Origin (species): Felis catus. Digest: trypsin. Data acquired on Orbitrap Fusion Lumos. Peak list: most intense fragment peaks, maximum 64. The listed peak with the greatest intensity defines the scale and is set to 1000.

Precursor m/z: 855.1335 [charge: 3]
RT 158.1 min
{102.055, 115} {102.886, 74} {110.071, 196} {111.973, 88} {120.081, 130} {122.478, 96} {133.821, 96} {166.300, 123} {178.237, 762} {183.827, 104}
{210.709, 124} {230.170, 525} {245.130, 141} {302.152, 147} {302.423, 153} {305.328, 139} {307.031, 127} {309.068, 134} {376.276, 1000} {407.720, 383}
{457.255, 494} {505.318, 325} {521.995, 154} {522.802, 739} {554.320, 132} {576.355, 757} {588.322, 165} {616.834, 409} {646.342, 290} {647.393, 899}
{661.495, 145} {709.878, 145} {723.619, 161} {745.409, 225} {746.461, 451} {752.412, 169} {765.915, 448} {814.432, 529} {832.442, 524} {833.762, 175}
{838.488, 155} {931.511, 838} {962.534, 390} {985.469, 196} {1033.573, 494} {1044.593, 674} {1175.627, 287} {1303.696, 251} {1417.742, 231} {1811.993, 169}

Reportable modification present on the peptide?
Yes. Mods: a TMT 6/10/11-plex tag on the N-terminus and a TMT 6/10/11-plex tag on K21.

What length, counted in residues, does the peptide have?
21 residues in total.

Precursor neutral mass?
M = (m/z − 1.00728) × 3 = 2562.379 Da.

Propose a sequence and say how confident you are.
[TMT6plex]-MGIDVSVLMGANIASEVAAEK[TMT6plex] (prob. 99%)

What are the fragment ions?
* 102.06 = immonium E
* 230.17 = whole tag
* 245.13 = int(LM)
* 302.15 = int(LMG)
* 376.28 = y1+
* 505.32 = y2+
* 576.36 = y3+
* 646.34 = b4+
* 647.39 = y4+
* 745.41 = b5+
* 746.46 = y5+
* 814.43 = b6-H2O+
* 832.44 = b6+
* 931.51 = b7+
* 962.53 = y7+
* 1033.57 = y8+
* 1044.59 = b8+
* 1175.63 = b9+
* 1303.70 = b11+
* 1417.74 = b12+

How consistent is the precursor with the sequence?
The mass error is -0.6 ppm, as the calculated m/z is 855.1340.

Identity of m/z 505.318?
It is y2+ at m/z 505.318: the last 2 residues (EK), charge 1+.

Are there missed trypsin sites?
There are none.